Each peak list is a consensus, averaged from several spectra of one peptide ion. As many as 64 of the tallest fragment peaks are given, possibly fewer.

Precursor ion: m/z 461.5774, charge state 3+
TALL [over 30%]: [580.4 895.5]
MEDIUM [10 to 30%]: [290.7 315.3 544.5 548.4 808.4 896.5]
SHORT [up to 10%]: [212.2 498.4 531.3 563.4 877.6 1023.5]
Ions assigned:
y5+	580.4
y5++	290.7
y7+ +LD	808.4
y8+ +S	895.5
y9+ +Q	1023.5
y5-NH3+	563.4
y8-H2O+	877.6
y8+ isotope	896.5
Leading candidate: FIVQSLDHPNGR
P(correct): 90%
Mods: none
Monoisotopic mass: 1381.7102 Da
Bond coverage: 4 of 11
Residues whose order the peaks leave open: F1-V3, L6-D7, H8-R12

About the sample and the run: The biological source of the sample is Zea mays. Fragmentation by HCD. Expect fragment mass errors of up to 0.5 m/z.